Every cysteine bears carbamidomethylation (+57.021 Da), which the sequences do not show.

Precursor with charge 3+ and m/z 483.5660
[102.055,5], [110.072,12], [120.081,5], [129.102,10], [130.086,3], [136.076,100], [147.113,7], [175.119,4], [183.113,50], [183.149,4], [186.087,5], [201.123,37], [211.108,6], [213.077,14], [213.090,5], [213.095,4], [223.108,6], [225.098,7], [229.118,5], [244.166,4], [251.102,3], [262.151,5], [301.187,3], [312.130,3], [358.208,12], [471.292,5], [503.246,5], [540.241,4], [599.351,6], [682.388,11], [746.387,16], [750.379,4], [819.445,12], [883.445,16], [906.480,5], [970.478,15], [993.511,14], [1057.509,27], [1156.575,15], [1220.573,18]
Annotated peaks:
- 136.076: Imm-Y
- 201.123: a2
- 1057.509: y10
- 1220.573: y11
- 883.445: y8
- 746.387: y7
- 1156.575: y11-64
- 970.478: y9
- 993.511: y10-64
- 819.445: y8-64
- 110.072: Imm-H
- 358.208: y4
- 682.388: y7-64
- 129.102: y1-18
- 225.098: SH internal
- 147.113: y1
- 211.108: b2-18
- 223.108: YS-28 internal
- 599.351: y6
- 102.055: a1
- 471.292: y5
- 906.480: y9-64
- 229.118: b2
- 244.166: y2
- 130.086: y1-17
- 251.102: YS internal
- 301.187: y3
- 312.130: SSH internal
First choice: EVYSSHM[Oxidation]QLGGPK
Match confidence: almost certain
Runners-up: none found
Mods: oxidation on M7
Theoretical neutral mass: 1447.6766 Da
Mass error: -0.3 ppm
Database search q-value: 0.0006

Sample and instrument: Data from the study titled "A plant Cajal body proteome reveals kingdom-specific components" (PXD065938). The biological material was derived from Nicotiana benthamiana. Sample details: material: leaf; extract: streptavidin-enriched biotinylated proteins; treatment: biotin labelling; method: Q Exactive HF, top7; pooled peak list. Proteolysis was carried out with trypsin. The peak lists were processed by MaxQuant, which moves fragments of known charge to their 1+ m/z.